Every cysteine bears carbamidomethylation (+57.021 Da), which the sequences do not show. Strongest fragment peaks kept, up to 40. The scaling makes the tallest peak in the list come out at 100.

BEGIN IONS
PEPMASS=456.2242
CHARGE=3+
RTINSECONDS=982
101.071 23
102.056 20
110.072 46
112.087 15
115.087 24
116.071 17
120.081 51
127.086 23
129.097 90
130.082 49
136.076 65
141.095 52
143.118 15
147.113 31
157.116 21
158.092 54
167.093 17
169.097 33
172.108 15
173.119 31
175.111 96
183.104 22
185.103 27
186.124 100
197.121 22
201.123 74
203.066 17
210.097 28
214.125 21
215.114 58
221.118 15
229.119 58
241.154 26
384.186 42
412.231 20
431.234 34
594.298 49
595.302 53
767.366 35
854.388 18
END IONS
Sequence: NVDLASPEEHQK [very likely]
Modified residues: none
Calculated mass: 1365.6525 Da
Explained intensity: 22%
Cleavages seen: 4 of 11
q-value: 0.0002
Protein match: Protein PALS1 (PALS1, Q8N3R9)
Location: 20-31
Protein's organism: Homo sapiens
Observed mass: 1365.651 Da
Order not fixed by the main ion series: N1-A5, P7-E9, H10-Q11
Peak identities:
mz,ion
186.124,a2
110.072,immonium H
384.186,y6²⁺
767.366,y6
147.113,y1
101.071,immonium Q
102.056,immonium E
412.231,y3
854.388,y7

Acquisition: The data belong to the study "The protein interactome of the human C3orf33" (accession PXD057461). The biological source of the sample is Homo sapiens. Conditions of this sample: strain: U2OS; material: cells; genotype: stable expression of 3xFlag-tagged C3orf33; treatment: anti-Flag affinity purification; medium: DMEM high glucose with 10% FBS; extract: anti-Flag bead eluate (3xFlag peptide competition). Peptides were produced with trypsin as the protease. MS instrument: Q Exactive.